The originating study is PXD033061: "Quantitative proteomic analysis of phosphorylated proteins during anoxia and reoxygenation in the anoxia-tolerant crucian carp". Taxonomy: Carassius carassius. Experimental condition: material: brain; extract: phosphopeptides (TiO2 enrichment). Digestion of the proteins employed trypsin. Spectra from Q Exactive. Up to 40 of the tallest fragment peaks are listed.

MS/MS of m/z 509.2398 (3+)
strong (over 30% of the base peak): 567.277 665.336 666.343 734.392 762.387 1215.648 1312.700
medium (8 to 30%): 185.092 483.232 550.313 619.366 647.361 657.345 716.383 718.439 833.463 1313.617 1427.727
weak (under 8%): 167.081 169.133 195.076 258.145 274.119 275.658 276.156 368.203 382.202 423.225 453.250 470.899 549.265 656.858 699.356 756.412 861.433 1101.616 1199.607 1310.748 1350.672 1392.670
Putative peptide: DPNRLS[+79.9663]PVGSFEK (confidence 99%)
Elemental formula: C63H101N18O24P; Calculated mass: 1524.6974 Da; Mass error: +0.1 ppm; Backbone bonds with an ion: 8 of 12; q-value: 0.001; Precursor neutral mass: 1524.698 Da; Order not shown by the fragments: N3-R4, L5-S6, G9-S10, E12-K13
Labelled peaks: 185.092 (a2+), 195.076 (b2-H2O+), 258.145 (y2-H2O+), 276.156 (y2+), 368.203 (int(PNR)), 382.202 (y7++), 423.225 (y3+), 470.899 (y12+++), 483.232 (b4+), 549.265 (y5-H2O+), 567.277 (y5+), 656.858 (y12-H3PO4++), 665.336 (b6-H3PO4+), 666.343 (y6+), 762.387 (b7-H3PO4+), 1101.616 (y10-H3PO4+), 1215.648 (y11-H3PO4+), 1312.700 (y12-H3PO4+), 1313.617 (y11+), 1392.670 (y12-H2O+)